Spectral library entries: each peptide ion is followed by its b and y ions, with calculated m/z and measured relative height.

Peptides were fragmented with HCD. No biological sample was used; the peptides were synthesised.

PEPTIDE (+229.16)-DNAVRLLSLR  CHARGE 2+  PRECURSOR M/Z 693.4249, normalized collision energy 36
[
175.119:0.40 (y1)
288.203:0.03 (y2)
345.197:0.15 (b1)
375.235:0.04 (y3)
393.227:0.02 (b5 2+)
449.769:0.02 (b6 2+)
459.240:0.05 (b2)
464.309:0.02 (y8 2+)
488.319:0.03 (y4)
506.311:0.03 (b7 2+)
521.330:1.00 (y9 2+)
530.277:0.07 (b3)
549.827:0.06 (b8 2+)
601.403:0.07 (y5)
606.369:0.09 (b9 2+)
629.346:0.04 (b4)
785.447:0.03 (b5)
927.610:0.02 (y8)
1041.653:0.05 (y9)
1098.647:0.04 (b8)
1211.731:0.19 (b9)
]

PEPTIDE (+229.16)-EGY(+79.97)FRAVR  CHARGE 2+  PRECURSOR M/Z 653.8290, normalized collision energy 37
[
175.119:1.00 (y1)
274.187:0.31 (y2)
345.224:0.82 (y3)
359.213:0.51 (b1)
416.234:0.15 (b2)
474.726:0.07 (y7 2+)
481.720:0.39 (b5 2+)
501.326:0.05 (y4)
517.239:0.24 (b6 2+)
566.773:0.48 (b7 2+)
648.394:0.08 (y5)
659.264:0.24 (b3)
806.332:0.14 (b4)
948.445:0.30 (y7)
962.433:0.12 (b5)
1033.471:0.10 (b6)
1132.539:0.37 (b7)
]

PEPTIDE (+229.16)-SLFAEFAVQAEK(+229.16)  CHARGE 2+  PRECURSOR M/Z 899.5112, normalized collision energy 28
[
317.202:0.48 (b1)
376.276:1.00 (y1)
430.286:0.80 (b2)
505.318:0.43 (y2)
576.355:0.65 (y3)
577.355:0.82 (b3)
648.392:0.54 (b4)
704.414:0.88 (y4)
777.434:0.93 (b5)
803.482:0.58 (y5)
874.520:0.63 (y6)
924.503:0.64 (b6)
995.540:0.56 (b7)
1021.588:0.62 (y7)
1094.608:0.53 (b8)
1150.631:0.27 (y8)
1221.668:0.41 (y9)
1222.667:0.36 (b9)
1293.704:0.13 (b10)
1368.736:0.26 (y10)
1422.747:0.16 (b11)
1481.820:0.10 (y11)
]

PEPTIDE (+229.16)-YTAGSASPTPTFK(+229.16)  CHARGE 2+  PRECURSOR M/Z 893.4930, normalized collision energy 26
[
376.276:0.52 (y1)
393.234:0.56 (b1)
460.276:0.01 (y6 2+)
494.281:0.36 (b2)
503.792:0.02 (y7 2+)
523.344:0.24 (y2)
565.318:0.43 (b3)
622.340:0.22 (b4)
624.392:0.03 (y3)
697.380:0.04 (y12 2+)
709.372:0.35 (b5)
721.445:0.89 (y4)
780.409:0.56 (b6)
822.492:0.08 (y5)
867.441:1.00 (b7)
919.545:0.98 (y6)
964.494:0.01 (b8)
1006.577:0.46 (y7)
1065.541:0.43 (b9)
1077.614:0.19 (y8)
1164.646:0.13 (y9)
1221.668:0.29 (y10)
1263.642:0.07 (b11)
1292.705:0.18 (y11)
1393.752:0.29 (y12)
1410.710:0.11 (b12)
]

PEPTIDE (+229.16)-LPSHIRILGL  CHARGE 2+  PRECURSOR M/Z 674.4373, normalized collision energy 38
[
132.102:0.02 (y1)
189.123:0.02 (y2)
302.207:0.01 (y3)
343.254:0.83 (b1)
389.245:0.06 (b5 2+)
411.271:0.03 (y7 2+)
440.307:0.02 (b2)
454.787:0.01 (y8 2+)
467.295:0.21 (b6 2+)
503.314:0.08 (y9 2+)
523.837:0.05 (b7 2+)
527.339:0.06 (b3)
571.393:0.05 (y5)
580.379:0.08 (b8 2+)
608.890:0.05 (b9 2+)
664.398:0.12 (b4)
684.477:0.06 (y6)
777.482:0.04 (b5)
821.536:0.04 (y7)
908.568:0.05 (y8)
1005.620:1.00 (y9)
]

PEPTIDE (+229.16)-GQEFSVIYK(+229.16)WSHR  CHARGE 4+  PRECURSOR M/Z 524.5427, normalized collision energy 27
[
175.119:0.05 (y1)
287.192:0.01 (b1)
312.178:0.02 (y2)
369.208:0.02 (y6 3+)
399.210:0.05 (y3)
406.903:0.11 (y7 3+)
415.250:0.13 (b2)
439.926:0.07 (y8 3+)
468.936:0.09 (y9 3+)
471.777:0.17 (y5 2+)
517.959:0.04 (y10 3+)
544.293:0.62 (b3)
553.309:0.79 (y6 2+)
609.851:1.00 (y7 2+)
659.385:0.38 (y8 2+)
691.361:0.14 (b4)
702.901:0.73 (y9 2+)
755.937:0.03 (b9 2+)
776.435:0.08 (y10 2+)
778.393:0.17 (b5)
877.462:0.12 (b6)
990.546:0.02 (b7)
]

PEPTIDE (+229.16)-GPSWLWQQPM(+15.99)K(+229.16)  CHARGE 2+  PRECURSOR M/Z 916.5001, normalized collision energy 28
[
287.192:0.24 (b1)
376.276:0.34 (y1)
471.276:0.16 (b3)
523.311:0.04 (y2)
620.364:1.00 (y3)
657.356:0.34 (b4)
748.422:0.25 (y4)
770.440:0.55 (b5)
773.408:0.12 (y10 2+)
876.481:0.43 (y5)
956.519:0.36 (b6)
1062.560:0.24 (y6)
1084.578:0.30 (b7)
1175.644:0.15 (y7)
1212.636:0.56 (b8)
]

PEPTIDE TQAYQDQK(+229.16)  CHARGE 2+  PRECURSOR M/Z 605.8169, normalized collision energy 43
[
230.114:1.00 (b2)
301.151:0.48 (b3)
376.276:0.44 (y1)
504.334:0.67 (y2)
619.361:0.52 (y3)
747.420:0.34 (y4)
910.483:0.25 (y5)
981.520:0.16 (y6)
]

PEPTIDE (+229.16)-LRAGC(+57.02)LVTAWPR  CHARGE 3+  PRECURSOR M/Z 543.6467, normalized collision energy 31
[
175.119:0.50 (y1)
272.172:0.25 (y2)
314.211:0.12 (b4 2+)
394.226:0.12 (b5 2+)
450.768:0.25 (b6 2+)
458.251:0.12 (y3)
500.302:0.38 (b7 2+)
550.826:0.38 (b8 2+)
586.345:1.00 (b9 2+)
630.336:0.88 (y5)
679.384:0.50 (b10 2+)
729.404:0.50 (y6)
842.488:0.12 (y7)
1171.682:0.25 (b9)
]

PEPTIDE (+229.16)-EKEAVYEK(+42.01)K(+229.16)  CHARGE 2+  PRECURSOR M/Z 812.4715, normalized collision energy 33
[
359.213:0.03 (b1)
376.276:1.00 (y1)
487.308:0.54 (b2)
546.381:0.51 (y2)
786.456:0.21 (b5)
838.487:0.32 (y4)
949.519:0.04 (b6)
1078.562:0.13 (b7)
1137.635:0.34 (y7)
1248.667:0.44 (b8)
]

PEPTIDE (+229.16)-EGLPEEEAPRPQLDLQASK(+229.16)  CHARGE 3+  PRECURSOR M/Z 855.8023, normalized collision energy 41
[
359.213:0.50 (b1)
376.276:0.49 (y1)
416.234:1.00 (b2)
463.308:0.32 (y2)
529.318:0.78 (b3)
534.345:0.30 (y3)
566.332:0.06 (y8 2+)
614.859:0.02 (y9 2+)
626.371:0.04 (b4)
662.403:0.12 (y4)
669.349:0.05 (b10 2+)
741.435:0.05 (y11 2+)
755.414:0.23 (b5)
775.488:0.28 (y5)
776.954:0.15 (y12 2+)
841.475:0.07 (y13 2+)
884.456:0.22 (b6)
890.514:0.11 (y6)
895.960:0.14 (b14 2+)
905.997:0.04 (y14 2+)
952.502:0.03 (b15 2+)
970.518:0.03 (y15 2+)
1003.599:0.07 (y7)
1013.499:0.23 (b7)
1016.531:0.04 (b16 2+)
1019.044:0.16 (y16 2+)
1084.536:0.13 (b8)
1104.097:0.04 (y18 2+)
1131.657:0.04 (y8)
1181.589:0.02 (b9)
1228.710:0.12 (y9)
]